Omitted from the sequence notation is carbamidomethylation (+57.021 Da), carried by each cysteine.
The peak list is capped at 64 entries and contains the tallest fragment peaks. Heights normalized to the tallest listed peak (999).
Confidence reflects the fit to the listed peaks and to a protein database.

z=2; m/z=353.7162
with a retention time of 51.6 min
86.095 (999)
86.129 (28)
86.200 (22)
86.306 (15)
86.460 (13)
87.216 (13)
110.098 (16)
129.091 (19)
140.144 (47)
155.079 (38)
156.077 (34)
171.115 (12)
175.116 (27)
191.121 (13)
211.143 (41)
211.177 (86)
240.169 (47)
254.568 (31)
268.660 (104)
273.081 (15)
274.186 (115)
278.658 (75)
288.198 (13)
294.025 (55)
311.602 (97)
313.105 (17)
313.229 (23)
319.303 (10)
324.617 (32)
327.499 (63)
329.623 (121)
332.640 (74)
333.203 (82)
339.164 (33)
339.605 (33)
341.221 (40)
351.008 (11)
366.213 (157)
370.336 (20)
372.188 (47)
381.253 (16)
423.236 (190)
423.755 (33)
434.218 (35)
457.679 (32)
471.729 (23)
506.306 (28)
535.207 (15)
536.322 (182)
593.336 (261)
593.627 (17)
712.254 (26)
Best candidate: LGLGPLH (strong)
Modified residues: none
Precursor error: +0.7 ppm
Source protein: Nitrous-oxide reductase (nosZ, I3R9L6)
Location: 409-415
Organism: Haloferax mediterranei
Measured neutral mass: 705.418 Da
Order not shown by the fragments: P5-L6
Fragment matches:
* 156.077 = y1
* 366.213 = y3
* 423.236 = y4
* 536.322 = y5
* 268.660 = y5^2
* 593.336 = y6
* 171.115 = b2
* 341.221 = b4
* 211.143 = int(PL)
* 381.253 = int(LGPL)
* 86.095 = imm(L/I)

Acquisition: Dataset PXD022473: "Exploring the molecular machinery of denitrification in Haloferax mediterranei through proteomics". Organism(s): Haloferax mediterranei ATCC 33500. Experimental condition: strain: R-4 (ATCC 33500); material: membrane fraction (detergent micelles); genotype: wild type; treatment: anaerobic with 50 mM nitrate (denitrifying); time: 6 days anaerobic incubation; medium: 20% salt water with 0.5% yeast extract; extract: Triton X-100 solubilised membrane proteins; method: reversed-phase peptide LC, positive ESI QTOF, Auto MS/MS. Enzyme: trypsin. Fragmentation used: CID.